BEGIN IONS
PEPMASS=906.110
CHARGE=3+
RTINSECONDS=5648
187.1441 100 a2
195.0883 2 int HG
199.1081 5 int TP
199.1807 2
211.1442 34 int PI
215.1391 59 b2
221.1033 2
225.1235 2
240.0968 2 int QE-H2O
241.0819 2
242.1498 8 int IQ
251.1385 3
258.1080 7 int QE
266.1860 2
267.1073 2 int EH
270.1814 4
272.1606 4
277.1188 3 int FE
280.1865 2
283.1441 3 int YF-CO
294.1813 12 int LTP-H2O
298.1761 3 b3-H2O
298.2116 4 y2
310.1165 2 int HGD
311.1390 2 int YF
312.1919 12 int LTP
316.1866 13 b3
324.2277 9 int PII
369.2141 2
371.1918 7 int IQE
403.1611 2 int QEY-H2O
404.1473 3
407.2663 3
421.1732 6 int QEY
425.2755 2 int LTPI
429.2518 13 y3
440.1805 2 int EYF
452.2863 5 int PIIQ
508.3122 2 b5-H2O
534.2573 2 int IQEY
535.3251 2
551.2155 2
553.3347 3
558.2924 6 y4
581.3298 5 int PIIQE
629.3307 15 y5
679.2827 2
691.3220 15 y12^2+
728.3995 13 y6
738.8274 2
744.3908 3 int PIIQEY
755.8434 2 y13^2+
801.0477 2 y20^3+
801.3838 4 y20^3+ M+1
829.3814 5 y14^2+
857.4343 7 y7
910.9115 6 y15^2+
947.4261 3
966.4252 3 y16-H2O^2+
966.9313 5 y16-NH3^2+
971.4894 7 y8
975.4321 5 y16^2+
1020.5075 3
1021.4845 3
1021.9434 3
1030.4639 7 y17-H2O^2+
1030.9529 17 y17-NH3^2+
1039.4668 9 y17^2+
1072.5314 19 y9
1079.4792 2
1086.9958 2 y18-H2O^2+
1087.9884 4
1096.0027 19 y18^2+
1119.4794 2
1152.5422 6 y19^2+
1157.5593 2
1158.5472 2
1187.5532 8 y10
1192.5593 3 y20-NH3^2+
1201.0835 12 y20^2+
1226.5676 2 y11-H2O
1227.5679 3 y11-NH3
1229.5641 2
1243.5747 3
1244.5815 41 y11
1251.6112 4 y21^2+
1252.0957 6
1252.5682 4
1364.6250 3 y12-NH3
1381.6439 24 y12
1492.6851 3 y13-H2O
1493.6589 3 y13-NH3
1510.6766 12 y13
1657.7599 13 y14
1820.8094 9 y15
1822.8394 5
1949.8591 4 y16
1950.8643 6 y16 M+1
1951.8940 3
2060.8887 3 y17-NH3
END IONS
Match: TLTPIIQEYFEHGDTNEVAEMLR[Label:13C(6)15N(4)]
Match probability: 0.99
Chemical formula: C113[13C]6H184N26[15N]4O40S
Matched intensity: 88%
Cleavages seen: 20 of 22
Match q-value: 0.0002
Protein: Programmed cell death protein 4 (PDCD4, Q53EL6)
Position in protein: 167-189
Organism: Homo sapiens
Precursor neutral mass: 2715.308 Da
Order not fixed by the main ion series: T1-L2, L22-R23

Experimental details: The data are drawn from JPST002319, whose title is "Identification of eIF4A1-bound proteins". Species sampled: Homo sapiens. Recorded for this sample: strain: HEK293; material: cells; extract: streptavidin pulldown; silac mix: light naive cells vs heavy SBP-tagged eIF4A1-expressing cells. The proteins were cleaved with trypsin. Data were collected on Q Exactive.